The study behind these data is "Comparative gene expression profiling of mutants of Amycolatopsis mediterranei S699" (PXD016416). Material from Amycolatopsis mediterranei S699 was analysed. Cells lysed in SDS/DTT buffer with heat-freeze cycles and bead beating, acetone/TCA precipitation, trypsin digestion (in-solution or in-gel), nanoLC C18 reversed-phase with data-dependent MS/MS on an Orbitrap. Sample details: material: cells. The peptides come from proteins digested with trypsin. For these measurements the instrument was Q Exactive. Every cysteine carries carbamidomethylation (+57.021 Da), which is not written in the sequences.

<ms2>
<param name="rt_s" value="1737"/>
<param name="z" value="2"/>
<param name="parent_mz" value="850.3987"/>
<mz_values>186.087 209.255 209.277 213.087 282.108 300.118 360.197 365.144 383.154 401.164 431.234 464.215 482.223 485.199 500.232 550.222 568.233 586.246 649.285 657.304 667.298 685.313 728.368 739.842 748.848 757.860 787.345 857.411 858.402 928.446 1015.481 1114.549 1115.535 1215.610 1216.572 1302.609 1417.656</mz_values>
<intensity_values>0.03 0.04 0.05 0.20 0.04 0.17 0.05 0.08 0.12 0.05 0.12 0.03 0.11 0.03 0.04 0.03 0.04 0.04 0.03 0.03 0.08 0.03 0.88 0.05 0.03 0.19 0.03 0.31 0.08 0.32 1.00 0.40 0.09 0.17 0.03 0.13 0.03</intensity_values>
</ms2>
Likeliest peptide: GGAPDSTVSAEPAEAGAGR
Chance of being right: 99%
Precursor mass error: +1.1 ppm
Intensity explained: 79%
Cleavages seen: 10 of 18
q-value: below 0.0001
Protein: histidine kinase (RAM_26850, A0A9R0P062)
Protein's organism: Amycolatopsis mediterranei
Precursor neutral mass: 1698.783 Da
Order not fixed by the main ion series: G1-A3, D5-S6, P12-E14, G16-R19
Peak annotations: y4+ (360.197); y5+ (431.234); y8+ (728.368); y9+ (857.411); y10+ (928.446); y11+ (1015.481); y12+ (1114.549); y15+ (1417.656); y16++ (757.860); b3+ (186.087); b6+ (485.199); b7+ (586.246); b8+ (685.313); y16-H2O++ (748.848); b7-H2O+ (568.233); b8-H2O+ (667.298); internal PD (213.087); internal PDS-H2O (282.108); internal PDS (300.118); internal PDST (401.164); internal PDSTV (500.232)